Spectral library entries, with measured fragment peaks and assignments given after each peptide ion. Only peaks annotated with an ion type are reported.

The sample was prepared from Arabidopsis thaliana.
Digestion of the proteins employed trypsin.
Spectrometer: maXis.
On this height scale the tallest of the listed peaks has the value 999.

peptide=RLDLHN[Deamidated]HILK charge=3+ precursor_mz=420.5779
318.184 213 b5++
366.177 144 int. DLH
375.697 414 b6++
381.717 206 y6++
385.220 999 b3
435.225 265 b7-H2O++
444.228 979 b7++
498.304 553 b4
607.364 124 a5
635.361 468 b5
750.387 217 b6
Est. probability: 0.90

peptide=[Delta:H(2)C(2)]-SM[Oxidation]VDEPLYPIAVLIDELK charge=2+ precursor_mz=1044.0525
261.090 822 b2
342.128 44 int. DEP
344.147 113 int. VDE
360.157 420 b3
374.206 119 int. PLY
475.188 565 b4
491.183 99 int. M[Oxidation]VDE
504.264 139 y4
604.231 807 b5
617.358 66 y5
701.283 82 b6
730.434 205 y6
742.442 85 y13++
814.373 185 b7
829.496 42 y7
977.424 212 b8
1110.674 497 y10
1273.742 356 y11
1483.877 999 y13
1727.953 183 y15
Est. probability: 0.90